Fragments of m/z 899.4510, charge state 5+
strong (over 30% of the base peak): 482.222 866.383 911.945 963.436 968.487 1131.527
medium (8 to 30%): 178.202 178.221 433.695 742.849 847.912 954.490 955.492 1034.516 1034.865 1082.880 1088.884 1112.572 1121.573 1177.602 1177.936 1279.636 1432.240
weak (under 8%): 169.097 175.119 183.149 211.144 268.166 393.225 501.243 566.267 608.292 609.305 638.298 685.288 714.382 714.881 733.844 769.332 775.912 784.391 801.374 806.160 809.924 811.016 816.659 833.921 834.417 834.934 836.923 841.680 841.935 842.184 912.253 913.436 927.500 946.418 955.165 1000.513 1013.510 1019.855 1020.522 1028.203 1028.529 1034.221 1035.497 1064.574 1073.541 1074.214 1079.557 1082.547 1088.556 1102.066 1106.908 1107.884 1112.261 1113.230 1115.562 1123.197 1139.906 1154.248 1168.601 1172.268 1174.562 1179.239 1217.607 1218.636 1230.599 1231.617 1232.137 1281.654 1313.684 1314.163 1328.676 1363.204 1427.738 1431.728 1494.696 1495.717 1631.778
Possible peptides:
1) C[Pyro-carbamidomethyl]RWGAAPYQGRPTPLQLPLGFLYVHHTYVPAPPC[Carbamidomethyl]TDFAR - 70%
2) none of these - 30%
Observed mass: 4492.219 Da
Peak labels: 175.12 [y1] | 393.23 [y3] | 609.31 [y5] | 769.33 [y6] | 866.38 [y7] | 433.70 [y7++] | 963.44 [y8] | 482.22 [y8++] | 1131.53 [y10] | 566.27 [y10++] | 1230.60 [y11] | 1494.70 [y13] | 1631.78 [y14] | 1174.56 [y20++] | 1279.64 [y22++] | 685.29 [b6] | 742.85 [b13++] | 847.91 [b15++] | 911.95 [b16++] | 608.29 [b16+++] | 968.49 [b17++] | 1073.54 [b19++] | 1102.07 [b20++] | 1232.14 [b22++] | 1313.68 [b23++] | 1363.20 [b24++] | 1431.73 [b25++] | 1000.51 [b26+++] | 1088.56 [b28+++] | 1121.57 [b29+++] | 1177.60 [b31+++] | 946.42 [y8-NH3] | 733.84 [b13-H2O++] | 169.10 [internal-AP] | 183.15 [internal-PL-CO] | 211.14 [internal-PL] | 268.17 [internal-PLG] | 501.24 [internal-HTYV] | 1088.88 [b28+++ isotope] | 1177.94 [b31+++ isotope] | 1432.24 [b25++ isotope]

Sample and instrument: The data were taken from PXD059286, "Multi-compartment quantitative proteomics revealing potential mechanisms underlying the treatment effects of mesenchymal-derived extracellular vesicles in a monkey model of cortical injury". Source organism: Macaca mulatta. Sample conditions: material: depleted plasma; health: cortical injury of primary motor cortex; time: 14 days after injury (before second infusion). Digestion of the proteins employed trypsin. The mass spectrometer used was Orbitrap Fusion Lumos, with HCD as the fragmentation method.